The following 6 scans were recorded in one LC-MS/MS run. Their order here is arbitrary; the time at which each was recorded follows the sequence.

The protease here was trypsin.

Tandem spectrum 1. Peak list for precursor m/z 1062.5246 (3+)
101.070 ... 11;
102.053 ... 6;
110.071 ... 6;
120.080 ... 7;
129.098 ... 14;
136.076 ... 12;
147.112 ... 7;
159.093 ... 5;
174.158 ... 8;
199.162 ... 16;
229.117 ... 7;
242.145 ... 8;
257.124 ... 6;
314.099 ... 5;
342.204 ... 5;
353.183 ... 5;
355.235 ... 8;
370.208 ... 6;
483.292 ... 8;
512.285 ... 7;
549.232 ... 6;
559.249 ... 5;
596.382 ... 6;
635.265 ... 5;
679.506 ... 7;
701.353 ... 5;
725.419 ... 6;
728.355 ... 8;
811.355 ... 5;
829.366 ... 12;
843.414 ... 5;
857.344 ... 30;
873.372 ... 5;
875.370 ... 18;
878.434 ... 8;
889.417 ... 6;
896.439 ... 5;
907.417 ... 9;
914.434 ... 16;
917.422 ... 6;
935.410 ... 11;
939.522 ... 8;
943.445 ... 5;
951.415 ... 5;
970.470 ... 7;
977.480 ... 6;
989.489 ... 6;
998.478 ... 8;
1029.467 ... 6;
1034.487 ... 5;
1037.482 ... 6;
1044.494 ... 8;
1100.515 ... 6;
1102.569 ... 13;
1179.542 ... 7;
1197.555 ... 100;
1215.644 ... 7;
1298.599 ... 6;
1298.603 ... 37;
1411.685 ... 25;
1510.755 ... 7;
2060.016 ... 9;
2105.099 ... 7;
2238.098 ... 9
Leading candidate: ILQQLEVDYIDESEVLTPADWSEHIDK - 99%
Ion assignments: immonium Q (101.07) | immonium H (110.07) | immonium Y (136.08) | y1+ (147.11) | immonium W (159.09) | int(EV) (229.12) | int(QQ) (257.12) | int(LEV) (342.20) | b3+ (355.24) | int(LQQ) (370.21) | b4+ (483.29) | y4+ (512.29) | b5+ (596.38) | b6+ (725.42) | y6+ (728.36) | y7-H2O+ (896.44) | y7+ (914.43) | b8+ (939.52) | y8+ (1029.47) | y9+ (1100.52) | b9+ (1102.57) | y10-H2O+ (1179.54) | y10+ (1197.56) | b10+ (1215.64) | y11+ (1298.60) | y12+ (1411.69) | y13+ (1510.76)
RT (min): 68.8

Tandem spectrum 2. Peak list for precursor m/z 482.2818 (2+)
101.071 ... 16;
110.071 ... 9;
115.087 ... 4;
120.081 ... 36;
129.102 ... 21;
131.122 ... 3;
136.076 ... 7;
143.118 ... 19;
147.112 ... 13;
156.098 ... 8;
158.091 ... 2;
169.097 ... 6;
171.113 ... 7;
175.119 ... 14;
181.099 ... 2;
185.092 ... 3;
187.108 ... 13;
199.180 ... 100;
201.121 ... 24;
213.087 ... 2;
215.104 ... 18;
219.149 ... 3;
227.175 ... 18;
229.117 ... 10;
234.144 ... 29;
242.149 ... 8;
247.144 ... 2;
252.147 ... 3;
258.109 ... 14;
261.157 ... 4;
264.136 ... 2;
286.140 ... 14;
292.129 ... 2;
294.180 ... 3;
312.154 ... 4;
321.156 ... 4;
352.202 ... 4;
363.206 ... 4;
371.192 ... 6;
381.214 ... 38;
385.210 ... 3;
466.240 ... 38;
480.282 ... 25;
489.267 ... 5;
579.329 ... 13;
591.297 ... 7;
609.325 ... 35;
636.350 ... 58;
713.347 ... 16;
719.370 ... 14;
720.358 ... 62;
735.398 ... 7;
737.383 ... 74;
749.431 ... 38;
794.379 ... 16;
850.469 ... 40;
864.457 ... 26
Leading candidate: LLQEVFSK - 90%
Ion assignments: immonium Q (101.07) | immonium F (120.08) | y1-H2O+ (129.10) | y1+ (147.11) | a2+ (199.18) | int(EV-CO) (201.12) | int(VF-CO) (219.15) | b2+ (227.18) | int(EV) (229.12) | y2+ (234.14) | int(LQ) (242.15) | int(VF) (247.14) | int(QE) (258.11) | y3-H2O+ (363.21) | int(LQE) (371.19) | y3+ (381.21) | y4+ (480.28) | y5+ (609.33) | y6-H2O+ (719.37) | y6-NH3+ (720.36) | y6+ (737.38) | y7+ (850.47)
RT (min): 27.2

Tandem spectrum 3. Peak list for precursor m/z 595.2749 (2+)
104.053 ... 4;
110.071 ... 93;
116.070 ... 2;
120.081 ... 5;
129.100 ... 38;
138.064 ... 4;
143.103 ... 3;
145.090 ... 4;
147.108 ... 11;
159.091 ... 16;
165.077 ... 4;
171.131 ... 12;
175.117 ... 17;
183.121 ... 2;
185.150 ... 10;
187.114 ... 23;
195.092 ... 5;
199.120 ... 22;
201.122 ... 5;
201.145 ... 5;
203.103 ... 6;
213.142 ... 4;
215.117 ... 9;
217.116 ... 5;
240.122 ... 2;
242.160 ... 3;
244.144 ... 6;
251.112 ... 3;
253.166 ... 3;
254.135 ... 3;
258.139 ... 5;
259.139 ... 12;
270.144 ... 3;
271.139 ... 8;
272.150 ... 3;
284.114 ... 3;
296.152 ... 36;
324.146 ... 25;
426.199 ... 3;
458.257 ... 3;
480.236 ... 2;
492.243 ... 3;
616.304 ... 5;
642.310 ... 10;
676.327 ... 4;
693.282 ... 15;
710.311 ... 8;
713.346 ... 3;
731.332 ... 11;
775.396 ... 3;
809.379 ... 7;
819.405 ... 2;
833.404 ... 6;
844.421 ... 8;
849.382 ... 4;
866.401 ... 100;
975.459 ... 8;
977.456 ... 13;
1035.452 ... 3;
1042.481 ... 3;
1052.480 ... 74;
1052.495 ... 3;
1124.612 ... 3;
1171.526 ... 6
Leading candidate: HWGVW(+31.99)TSER - 90%
Ion assignments: immonium H (110.07) | immonium W (159.09) | y1+ (175.12) | a2+ (296.15) | b2+ (324.15) | b4+ (480.24) | y4+ (492.24) | y5-NH3+ (693.28) | y5+ (710.31) | y6+ (809.38) | y7-NH3+ (849.38) | y7+ (866.40) | y8-NH3+ (1035.45) | y8+ (1052.48)
RT (min): 12.6

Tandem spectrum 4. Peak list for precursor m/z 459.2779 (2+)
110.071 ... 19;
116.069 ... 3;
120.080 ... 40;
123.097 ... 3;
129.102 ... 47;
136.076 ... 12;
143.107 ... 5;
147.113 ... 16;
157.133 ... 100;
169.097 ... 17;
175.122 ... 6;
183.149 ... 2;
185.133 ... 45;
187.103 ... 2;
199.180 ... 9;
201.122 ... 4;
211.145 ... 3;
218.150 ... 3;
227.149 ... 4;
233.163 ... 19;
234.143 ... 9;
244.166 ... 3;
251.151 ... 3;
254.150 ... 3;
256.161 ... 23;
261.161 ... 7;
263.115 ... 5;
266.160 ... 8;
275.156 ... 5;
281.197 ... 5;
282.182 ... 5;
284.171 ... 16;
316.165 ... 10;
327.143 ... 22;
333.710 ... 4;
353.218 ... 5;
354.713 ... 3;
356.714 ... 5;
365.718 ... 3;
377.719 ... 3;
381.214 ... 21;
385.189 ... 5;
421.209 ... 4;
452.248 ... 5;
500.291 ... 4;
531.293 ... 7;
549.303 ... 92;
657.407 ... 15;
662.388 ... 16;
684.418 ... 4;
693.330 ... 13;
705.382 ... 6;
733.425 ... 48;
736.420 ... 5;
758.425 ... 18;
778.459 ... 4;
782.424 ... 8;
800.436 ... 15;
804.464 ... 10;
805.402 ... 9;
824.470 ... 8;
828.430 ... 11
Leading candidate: AIALPAFSK - 99%
Ion assignments: immonium F (120.08) | y1-H2O+ (129.10) | y1+ (147.11) | a2+ (157.13) | int(PA) (169.10) | int(LP-CO) (183.15) | int(LP) (211.15) | y2+ (234.14) | y5++ (275.16) | int(ALP) (282.18) | int(PAF) (316.17) | int(ALPA) (353.22) | y3+ (381.21) | y4+ (452.25) | y5-H2O+ (531.29) | y5+ (549.30) | y6+ (662.39) | y7+ (733.43)
RT (min): 38.9

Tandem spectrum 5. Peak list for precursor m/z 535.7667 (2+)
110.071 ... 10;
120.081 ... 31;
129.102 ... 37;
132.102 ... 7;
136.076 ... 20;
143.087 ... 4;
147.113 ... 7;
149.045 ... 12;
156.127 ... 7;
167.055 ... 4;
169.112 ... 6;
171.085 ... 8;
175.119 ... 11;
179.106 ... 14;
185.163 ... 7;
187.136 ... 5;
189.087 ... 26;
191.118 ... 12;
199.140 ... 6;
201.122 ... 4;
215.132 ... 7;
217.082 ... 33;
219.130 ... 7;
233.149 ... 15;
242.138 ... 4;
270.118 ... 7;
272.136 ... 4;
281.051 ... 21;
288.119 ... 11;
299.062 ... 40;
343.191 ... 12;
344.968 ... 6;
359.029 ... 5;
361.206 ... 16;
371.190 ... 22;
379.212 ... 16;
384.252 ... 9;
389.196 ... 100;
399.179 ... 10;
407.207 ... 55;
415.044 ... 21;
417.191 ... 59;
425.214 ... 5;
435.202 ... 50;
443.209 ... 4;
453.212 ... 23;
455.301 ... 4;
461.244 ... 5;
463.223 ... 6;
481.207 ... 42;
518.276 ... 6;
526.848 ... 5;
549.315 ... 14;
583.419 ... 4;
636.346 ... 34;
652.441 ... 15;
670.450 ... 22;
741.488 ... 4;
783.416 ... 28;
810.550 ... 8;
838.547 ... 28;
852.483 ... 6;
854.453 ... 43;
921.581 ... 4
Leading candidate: SEAFSINFR - 99%
Ion assignments: immonium F (120.08) | y1+ (175.12) | a2+ (189.09) | b2+ (217.08) | b3+ (288.12) | y4+ (549.32) | y5+ (636.35) | y6+ (783.42) | y7+ (854.45)
RT (min): 38.5

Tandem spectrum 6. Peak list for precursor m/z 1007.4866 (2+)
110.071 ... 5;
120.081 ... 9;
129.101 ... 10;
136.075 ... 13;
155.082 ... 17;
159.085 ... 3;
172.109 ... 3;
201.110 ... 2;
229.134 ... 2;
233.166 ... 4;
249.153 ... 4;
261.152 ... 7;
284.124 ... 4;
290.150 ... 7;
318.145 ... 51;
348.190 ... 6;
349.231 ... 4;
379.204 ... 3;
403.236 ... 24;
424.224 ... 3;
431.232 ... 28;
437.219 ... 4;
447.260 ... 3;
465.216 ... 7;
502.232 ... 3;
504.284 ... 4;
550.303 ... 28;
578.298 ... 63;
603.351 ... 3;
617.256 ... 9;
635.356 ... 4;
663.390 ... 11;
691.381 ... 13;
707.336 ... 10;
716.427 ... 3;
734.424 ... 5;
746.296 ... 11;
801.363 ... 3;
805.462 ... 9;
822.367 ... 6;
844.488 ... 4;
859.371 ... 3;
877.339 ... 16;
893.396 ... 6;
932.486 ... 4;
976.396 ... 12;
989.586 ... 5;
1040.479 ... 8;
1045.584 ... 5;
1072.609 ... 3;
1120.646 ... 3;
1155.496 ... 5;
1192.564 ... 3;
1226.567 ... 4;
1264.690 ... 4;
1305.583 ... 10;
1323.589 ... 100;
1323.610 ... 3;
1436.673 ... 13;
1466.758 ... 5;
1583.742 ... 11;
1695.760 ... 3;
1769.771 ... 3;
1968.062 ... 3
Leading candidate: PGYIFIPADFADEMVSNK - 99%
Ion assignments: immonium F (120.08) | immonium Y (136.08) | b2+ (155.08) | y2+ (261.15) | int(PAD) (284.12) | a3+ (290.15) | b3+ (318.15) | y3+ (348.19) | a4+ (403.24) | int(YIF) (424.22) | b4+ (431.23) | y4+ (447.26) | int(PADFA) (502.23) | a5+ (550.30) | b5+ (578.30) | int(PADFAD) (617.26) | a6+ (663.39) | b6+ (691.38) | y6+ (707.34) | y7+ (822.37) | y8+ (893.40) | y9+ (1040.48) | y10+ (1155.50) | y12-H2O+ (1305.58) | y12+ (1323.59) | b13+ (1436.67) | y14+ (1583.74)
RT (min): 73.9